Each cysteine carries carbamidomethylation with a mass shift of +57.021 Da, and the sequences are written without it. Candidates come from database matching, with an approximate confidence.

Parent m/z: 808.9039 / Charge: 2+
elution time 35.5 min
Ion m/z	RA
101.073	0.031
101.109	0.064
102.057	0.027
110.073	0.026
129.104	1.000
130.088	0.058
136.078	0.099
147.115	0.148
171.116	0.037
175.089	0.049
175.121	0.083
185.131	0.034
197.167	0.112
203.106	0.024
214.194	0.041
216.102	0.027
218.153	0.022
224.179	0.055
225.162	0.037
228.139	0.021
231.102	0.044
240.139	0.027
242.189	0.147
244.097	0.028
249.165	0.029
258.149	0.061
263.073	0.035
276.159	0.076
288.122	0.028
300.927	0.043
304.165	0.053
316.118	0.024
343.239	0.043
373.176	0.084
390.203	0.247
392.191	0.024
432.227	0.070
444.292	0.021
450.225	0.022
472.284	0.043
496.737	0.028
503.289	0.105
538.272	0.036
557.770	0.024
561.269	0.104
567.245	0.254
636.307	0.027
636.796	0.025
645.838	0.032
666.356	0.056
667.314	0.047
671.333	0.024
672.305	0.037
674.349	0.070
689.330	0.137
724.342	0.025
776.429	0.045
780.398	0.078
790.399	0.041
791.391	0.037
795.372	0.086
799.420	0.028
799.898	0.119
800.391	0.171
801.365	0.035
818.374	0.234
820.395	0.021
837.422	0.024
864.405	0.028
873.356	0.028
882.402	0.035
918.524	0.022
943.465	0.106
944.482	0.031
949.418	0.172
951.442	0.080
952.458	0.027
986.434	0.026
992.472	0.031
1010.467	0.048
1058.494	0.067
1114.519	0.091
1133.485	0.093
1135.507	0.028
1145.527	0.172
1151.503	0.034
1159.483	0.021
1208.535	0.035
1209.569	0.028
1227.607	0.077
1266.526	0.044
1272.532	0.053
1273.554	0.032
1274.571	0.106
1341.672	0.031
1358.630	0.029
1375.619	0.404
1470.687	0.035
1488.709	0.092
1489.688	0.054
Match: KITESDYNYINEK
P(correct): 0.99
Calculated mass: 1615.7730 Da
Share of listed intensity explained: 57%
Backbone bonds with an ion: 12 of 12
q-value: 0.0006
From protein: Extracellular electron transfer flavoprotein PplA (pplA, A0AAW9K6Z1)
Protein positions: 93-105
Observed mass: 1615.793 Da
Peptide ends: one end was not made by the enzyme
Fragment assignments: y1-18 129.104 | y11 1375.619 | y3 390.203 | y9 1145.527 | precursor-17^2+ 800.391 | y1 147.115 | b2 242.189 | precursor-18^2+ 799.898 | y10 1274.571 | y7 943.465 | y4 503.289 | imm. Y 136.078 | y12 1488.709 | b9 1114.519 | y3-17 373.176 | y6 780.398 | b10 1227.607 | y2 276.159 | b6 674.349 | y8 1058.494 | a1 101.109 | y2-18 258.149 | y1-17 130.088 | y5 666.356 | b2-18 224.179 | int(TE) 231.102 | b4 472.284 | b3 343.239 | a2 214.194 | b2-17 225.162 | b12 1470.687 | int(NE) 244.097 | imm. E 102.057 | int(NE-28) 216.102 | b11^2+ 671.333 | int(TE-28) 203.106 | int(IN) 228.139

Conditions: Sample details: material: bacterial cells; medium: meat simulation medium; time: exponential growth phase. Peptides were generated by digestion with trypsin. Peptides were fragmented with HCD and the spectra were recorded on Q Exactive HF-X.